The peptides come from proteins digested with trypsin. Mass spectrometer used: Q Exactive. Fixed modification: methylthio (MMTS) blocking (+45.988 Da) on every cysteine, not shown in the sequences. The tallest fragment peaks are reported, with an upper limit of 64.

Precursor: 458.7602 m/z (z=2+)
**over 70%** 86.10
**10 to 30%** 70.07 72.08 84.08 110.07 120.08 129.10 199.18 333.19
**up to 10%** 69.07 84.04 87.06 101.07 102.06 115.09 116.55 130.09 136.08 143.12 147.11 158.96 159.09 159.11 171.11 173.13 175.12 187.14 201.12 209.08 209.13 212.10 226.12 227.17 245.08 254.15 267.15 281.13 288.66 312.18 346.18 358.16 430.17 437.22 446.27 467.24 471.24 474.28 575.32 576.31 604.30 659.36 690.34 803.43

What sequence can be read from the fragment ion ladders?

The neutral mass calculated from the precursor m/z 458.7602 and charge 2+ is 915.506 Da.

y ions read from the C-terminal end; the starting point is water plus a proton (19.018):
y1 147.11: +128.09 = K
y2 333.19: +186.08 = W
y3 446.27: +113.08 = L/I
y4 575.32: +129.05 = E
y5 690.34: +115.02 = D
y6 803.43: +113.09 = L/I
Delta (MH+ - last y): 113.08 = L/I

b ions: N-terminus first, starting mass one proton (1.007):
b2 227.17: +226.16 = a gap consistent with L/I + L/I
b4 471.24: +244.07 = a gap that could be D + E, or M(+15.99) + P
Subtract the last b ion from the whole peptide (MH+, less water): 427.26 = residues left unassigned

Matched peptide: IIDELWK. Calculated mass: 915.507 Da. Note that the steps do not separate L from I.

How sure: 99%
Marked peaks: imm E-H2O (84.04); imm K-NH3 (84.08); imm L/I (86.10); imm E (102.06); y1-H2O (129.10); y1-NH3 (130.09); y1 (147.11); imm W (159.09); a2 (199.18); b2 (227.17); DE internal (245.08); y2 (333.19); IDE internal (358.16); y3 (446.27); b4 (471.24); y4 (575.32); y5 (690.34); y6 (803.43)